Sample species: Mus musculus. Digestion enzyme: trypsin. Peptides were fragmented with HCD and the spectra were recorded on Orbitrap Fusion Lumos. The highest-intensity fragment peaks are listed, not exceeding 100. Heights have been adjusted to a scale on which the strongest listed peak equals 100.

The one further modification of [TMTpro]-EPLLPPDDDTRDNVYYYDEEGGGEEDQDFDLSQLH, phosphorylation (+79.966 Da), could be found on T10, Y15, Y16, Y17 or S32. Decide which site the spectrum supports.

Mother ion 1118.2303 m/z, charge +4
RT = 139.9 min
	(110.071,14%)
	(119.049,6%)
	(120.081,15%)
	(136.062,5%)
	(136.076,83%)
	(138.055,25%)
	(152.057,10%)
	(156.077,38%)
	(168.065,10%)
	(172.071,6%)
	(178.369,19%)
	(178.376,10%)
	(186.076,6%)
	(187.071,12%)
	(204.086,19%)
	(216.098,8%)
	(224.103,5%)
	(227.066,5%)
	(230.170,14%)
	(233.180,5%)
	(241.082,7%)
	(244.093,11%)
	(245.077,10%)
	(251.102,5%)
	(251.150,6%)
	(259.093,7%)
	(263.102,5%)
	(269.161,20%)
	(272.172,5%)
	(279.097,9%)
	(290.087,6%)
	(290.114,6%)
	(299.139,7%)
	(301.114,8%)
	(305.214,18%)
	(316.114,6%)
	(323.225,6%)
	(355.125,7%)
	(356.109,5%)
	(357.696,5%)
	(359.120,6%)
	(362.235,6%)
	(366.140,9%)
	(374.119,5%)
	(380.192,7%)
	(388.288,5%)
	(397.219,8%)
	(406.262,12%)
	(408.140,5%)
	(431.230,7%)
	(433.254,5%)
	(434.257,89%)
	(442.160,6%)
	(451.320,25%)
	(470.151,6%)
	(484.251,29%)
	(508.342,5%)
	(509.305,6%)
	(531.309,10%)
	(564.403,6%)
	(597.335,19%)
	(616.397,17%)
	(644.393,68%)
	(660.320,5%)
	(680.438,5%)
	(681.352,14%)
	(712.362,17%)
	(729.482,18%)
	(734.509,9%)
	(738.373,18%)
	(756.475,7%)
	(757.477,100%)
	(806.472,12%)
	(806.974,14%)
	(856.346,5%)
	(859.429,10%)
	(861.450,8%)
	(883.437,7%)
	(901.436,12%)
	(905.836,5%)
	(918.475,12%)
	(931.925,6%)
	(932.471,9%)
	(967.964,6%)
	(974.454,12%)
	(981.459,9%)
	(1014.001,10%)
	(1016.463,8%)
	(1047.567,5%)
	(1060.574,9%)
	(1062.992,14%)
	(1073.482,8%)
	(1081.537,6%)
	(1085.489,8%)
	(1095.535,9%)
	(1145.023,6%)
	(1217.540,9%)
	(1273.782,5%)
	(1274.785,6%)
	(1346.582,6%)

T10 is the modified position, so the peptide reads [TMTpro]-EPLLPPDDDT[Phospho]RDNVYYYDEEGGGEEDQDFDLSQLH. b(13)²⁺ at 931.925 and b(14)²⁺ at 981.459 will fit T10 but will not fit Y15. Compatible with b(13)²⁺ at 931.925, b(14)²⁺ at 981.459 and b(15)²⁺ at 1062.992: T10. Not compatible: Y16. The site that agrees with b(13)²⁺ at 931.925, b(14)²⁺ at 981.459 and b(15)²⁺ at 1062.992 is T10 and not Y17.

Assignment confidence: firm, 99%
Fragment ions:
110.071	imm H
120.081	imm F
136.076	imm Y
156.077	y(1)
172.071	internal GGG
187.071	internal EG
216.098	internal SQ
227.066	internal DE-H2O
241.082	internal EE-H2O
244.093	internal DQ
245.077	internal DE
251.102	internal YD-CO
251.150	y(2)-H2O
259.093	internal EE
263.102	internal DF
269.161	y(2)
279.097	internal YD
301.114	internal EGGG
305.214	whole tag
316.114	internal EEG
356.109	internal DEE-H2O
359.120	internal DQD
374.119	internal DEE
380.192	y(3)-NH3
397.219	y(3)
406.262	a(1)
408.140	internal YDE
434.257	b(1)
442.160	internal YYD
484.251	y(4)
531.309	b(2)
597.335	y(5)
616.397	a(3)
644.393	b(3)
712.362	y(6)
729.482	a(4)
757.477	b(4)
859.429	y(7)
931.925	b(13)²⁺
932.471	b(14)-H3PO4²⁺
974.454	y(8)
981.459	b(14)²⁺
1014.001	b(15)-H3PO4²⁺
1062.992	b(15)²⁺
1085.489	y(9)-NH3
1095.535	b(16)-H3PO4²⁺
1217.540	y(10)
1346.582	y(11)